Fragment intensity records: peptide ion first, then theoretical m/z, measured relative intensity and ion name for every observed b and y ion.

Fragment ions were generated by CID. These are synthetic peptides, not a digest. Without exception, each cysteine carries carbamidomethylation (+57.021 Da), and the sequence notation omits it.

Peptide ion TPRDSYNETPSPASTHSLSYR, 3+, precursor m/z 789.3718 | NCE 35
338.182  2% y2,
355.209  1% b3,
381.698  6% y6^2,
417.691  2% b7^2,
425.214  8% y3,
432.222  10% y7^2,
470.236  4% b4,
475.738  9% y8^2,
482.212  9% b8^2,
511.257  3% y9^2,
532.736  9% b9^2,
538.298  10% y4,
557.268  3% b5,
559.783  97% y10^2,
581.262  3% b10^2,
603.299  13% y11^2,
624.778  6% b11^2,
625.330  31% y5,
651.826  100% y12^2,
673.305  3% b12^2,
702.349  30% y13^2,
708.823  5% b13^2,
720.331  11% b6,
752.339  7% b14^2,
762.389  31% y6,
766.871  7% y14^2,
802.863  1% b15^2,
834.374  13% b7,
863.437  16% y7,
871.392  10% b16^2,
905.424  5% y16^2,
914.908  7% b17^2,
948.940  5% y17^2,
950.469  27% y8,
963.417  40% b8,
971.451  7% b18^2,
1006.453  3% y18^2,
1014.966  5% b19^2,
1021.506  20% y9,
1064.464  83% b9,
1096.498  4% b20^2,
1118.559  55% y10,
1205.591  15% y11,
1248.549  23% b11,
1302.644  53% y12,
1403.691  2% y13,
1416.639  2% b13,
1503.671  1% b14,
1604.719  2% b15

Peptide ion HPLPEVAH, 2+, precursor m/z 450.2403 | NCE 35
156.077  38% y1,
227.114  15% y2,
228.116  2% y4^2,
235.119  48% b2,
276.642  11% y5^2,
326.182  10% y3,
333.184  2% y6^2,
337.187  2% b6^2,
348.203  16% b3,
372.706  3% b7^2,
381.711  100% y7^2,
455.225  1% y4,
552.278  67% y5,
574.298  5% b5,
665.362  35% y6,
673.367  8% b6,
744.404  53% b7,
762.414  64% y7

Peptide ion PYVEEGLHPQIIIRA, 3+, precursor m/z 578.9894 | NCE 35
261.123  9% b2,
359.240  1% y3,
360.192  3% b3,
405.763  9% y7^2,
463.224  3% b8^2,
472.324  4% y4,
474.293  3% y8^2,
489.234  4% b4,
511.751  11% b9^2,
530.835  1% y9^2,
559.346  15% y10^2,
585.408  3% y5,
618.277  2% b5,
623.867  8% y11^2,
632.322  3% b11^2,
675.298  2% b6,
688.388  18% y12^2,
688.864  19% b12^2,
713.467  3% y6,
737.922  100% y13^2,
745.406  3% b13^2,
788.383  3% b7,
810.520  14% y7,
819.454  28% y14^2,
823.457  6% b14^2,
925.441  4% b8,
947.578  2% y8

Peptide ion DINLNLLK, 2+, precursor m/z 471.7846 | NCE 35
147.113  4% y1,
229.118  29% b2,
260.197  6% y2,
343.161  9% b3,
357.729  4% y6^2,
373.281  3% y3,
414.271  3% y7^2,
456.245  6% b4,
487.324  16% y4,
570.288  2% b5,
600.408  19% y5,
683.372  5% b6,
714.451  100% y6,
796.456  9% b7

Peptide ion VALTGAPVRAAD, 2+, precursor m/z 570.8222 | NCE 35
171.113  3% b2,
205.082  1% y2,
284.197  8% b3,
314.674  1% y6^2,
385.245  14% b4,
429.227  3% y9^2,
432.220  7% y4,
433.266  3% b9^2,
442.266  8% b5,
468.785  13% b10^2,
485.769  39% y10^2,
504.303  48% b11^2,
513.303  42% b6,
521.288  4% y11^2,
531.289  4% y5,
610.356  1% b7,
628.341  100% y6,
699.378  19% y7,
709.424  5% b8,
756.400  49% y8,
857.448  38% y9,
865.525  5% b9,
936.562  5% b10,
970.532  9% y10,
1007.600  2% b11